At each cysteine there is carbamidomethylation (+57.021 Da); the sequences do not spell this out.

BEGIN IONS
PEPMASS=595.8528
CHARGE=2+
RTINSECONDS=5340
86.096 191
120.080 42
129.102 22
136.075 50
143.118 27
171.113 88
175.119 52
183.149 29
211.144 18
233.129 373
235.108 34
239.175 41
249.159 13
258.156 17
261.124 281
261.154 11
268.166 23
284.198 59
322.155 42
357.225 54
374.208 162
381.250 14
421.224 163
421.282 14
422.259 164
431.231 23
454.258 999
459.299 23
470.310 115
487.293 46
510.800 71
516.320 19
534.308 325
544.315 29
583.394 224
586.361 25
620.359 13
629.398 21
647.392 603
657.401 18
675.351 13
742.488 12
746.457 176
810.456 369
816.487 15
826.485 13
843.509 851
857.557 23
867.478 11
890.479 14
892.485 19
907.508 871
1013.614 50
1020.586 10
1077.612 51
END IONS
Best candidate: LGLPYLLVM[Oxidation]R
Estimated confidence: very high
Theoretical neutral mass: 1189.6893 Da; Mass error: +1.5 ppm; Intensity explained: 95%; Bond coverage: 9 of 9; Protein's organism: Pisum sativum; Precursor neutral mass: 1189.691 Da; Residues the ladder does not order: none
Peak assignments:
| m/z | ion |
|---|---|
| 454.258 | y7 2+ |
| 907.508 | y7 |
| 843.509 | y7-CH4SO |
| 647.392 | y5 |
| 233.129 | internal-PY-CO |
| 810.456 | y6 |
| 534.308 | y4 |
| 261.124 | internal-PY |
| 583.394 | y5-CH4SO |
| 86.096 | imm. L/I |
| 746.457 | y6-CH4SO |
| 422.259 | y7-CH4SO 2+ |
| 421.224 | y3 |
| 374.208 | internal-LPY |
| 470.310 | y4-CH4SO |
| 171.113 | b2 |
| 510.800 | y8 2+ |
| 284.198 | b3 |
| 357.225 | y3-CH4SO |
| 175.119 | y1 |
| 1077.612 | y9 |
| 1013.614 | y9-CH4SO |
| 136.075 | imm. Y |
| 487.293 | internal-LPYL |
| 322.155 | y2 |
| 544.315 | b5 |
| 183.149 | internal-LP-CO |
| 143.118 | a2 |
| 586.361 | internal-PYLLV |
| 268.166 | internal-GLP |
| 431.231 | internal-GLPY |
| 629.398 | a6 |
| 516.320 | a5 |
| 657.401 | b6 |
| 211.144 | internal-LP |
| 258.156 | y2-CH4SO |
| 381.250 | b4 |
| 890.479 | y7-NH3 |
| 1020.586 | y8 |

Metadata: Species of origin: Lathyrus oleraceus. Sample details: material: chloroplast membrane fraction; extract: sucrose gradient membrane fraction, in-gel tryptic digest. Proteolysis: trypsin. Instrument of acquisition: Orbitrap Eclipse.